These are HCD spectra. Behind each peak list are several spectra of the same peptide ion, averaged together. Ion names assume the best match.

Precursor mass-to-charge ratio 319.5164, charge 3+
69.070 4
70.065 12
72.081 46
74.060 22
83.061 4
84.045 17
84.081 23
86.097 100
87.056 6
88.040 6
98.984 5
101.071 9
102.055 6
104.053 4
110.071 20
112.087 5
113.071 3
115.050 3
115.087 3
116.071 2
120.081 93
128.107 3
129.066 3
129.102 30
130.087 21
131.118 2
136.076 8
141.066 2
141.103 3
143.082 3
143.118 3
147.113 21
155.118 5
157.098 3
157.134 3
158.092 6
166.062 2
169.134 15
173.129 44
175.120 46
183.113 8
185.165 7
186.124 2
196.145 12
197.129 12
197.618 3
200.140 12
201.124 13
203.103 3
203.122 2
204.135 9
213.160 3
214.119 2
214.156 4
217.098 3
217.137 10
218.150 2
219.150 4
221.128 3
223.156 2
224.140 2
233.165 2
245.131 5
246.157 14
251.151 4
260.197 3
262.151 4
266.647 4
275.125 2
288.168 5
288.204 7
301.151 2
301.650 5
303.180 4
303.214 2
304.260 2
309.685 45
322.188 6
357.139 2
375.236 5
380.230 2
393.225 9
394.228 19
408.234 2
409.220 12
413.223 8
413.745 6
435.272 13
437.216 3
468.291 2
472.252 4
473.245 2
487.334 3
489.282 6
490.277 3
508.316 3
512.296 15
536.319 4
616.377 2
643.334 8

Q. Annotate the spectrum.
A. 175.120 y1 +R; 413.223 y3 +TH; 512.296 y4 +V; 643.334 y5 +M; 201.124 b2 +TV; 158.092 y1-NH3; 183.113 b2-H2O; 74.060 a1; 173.129 a2; 72.081 imm V; 86.097 imm L/I; 104.053 imm M; 110.071 imm H; 112.087 imm R-NH3

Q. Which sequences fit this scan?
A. TVLMVTHR
Estimated confidence: 99%

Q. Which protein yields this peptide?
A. Glutathione/L-cysteine transport system ATP-binding/permease protein CydC (cydC, P23886), residues 525 to 532.

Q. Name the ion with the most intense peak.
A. m/z 86.097 = imm L/I; the immonium ion of leucine or isoleucine.

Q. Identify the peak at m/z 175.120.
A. mz=175.120; ion=y1; description=the last residue (R), charge 1+

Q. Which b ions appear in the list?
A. b2.